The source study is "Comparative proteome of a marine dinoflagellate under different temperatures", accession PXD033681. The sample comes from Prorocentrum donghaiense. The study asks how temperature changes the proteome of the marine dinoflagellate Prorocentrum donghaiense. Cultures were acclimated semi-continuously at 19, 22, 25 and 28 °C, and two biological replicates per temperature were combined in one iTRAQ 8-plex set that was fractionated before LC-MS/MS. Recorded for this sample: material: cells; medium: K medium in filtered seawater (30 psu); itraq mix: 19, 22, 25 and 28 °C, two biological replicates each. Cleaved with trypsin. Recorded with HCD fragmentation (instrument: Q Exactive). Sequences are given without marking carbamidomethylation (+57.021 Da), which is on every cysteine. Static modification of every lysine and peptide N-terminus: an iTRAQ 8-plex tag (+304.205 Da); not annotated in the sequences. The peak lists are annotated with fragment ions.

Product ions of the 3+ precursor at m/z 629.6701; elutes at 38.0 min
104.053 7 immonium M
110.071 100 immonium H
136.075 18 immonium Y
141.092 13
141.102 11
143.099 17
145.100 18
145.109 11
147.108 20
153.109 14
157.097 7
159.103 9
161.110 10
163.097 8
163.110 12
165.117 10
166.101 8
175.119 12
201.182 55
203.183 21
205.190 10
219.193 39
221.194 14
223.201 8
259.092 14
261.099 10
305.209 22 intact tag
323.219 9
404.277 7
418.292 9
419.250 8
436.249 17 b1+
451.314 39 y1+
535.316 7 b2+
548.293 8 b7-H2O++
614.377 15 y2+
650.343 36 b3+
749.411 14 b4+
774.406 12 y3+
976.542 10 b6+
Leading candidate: MVDVLNHCYK (high, 99%)
Modified residues: only the fixed ones
Molecular formula: C69[13C]14H135N21[15N]2O22S2
Matched intensity: 44%
Backbone bonds with an ion: 8 of 9
Order not shown by the fragments: L5-N6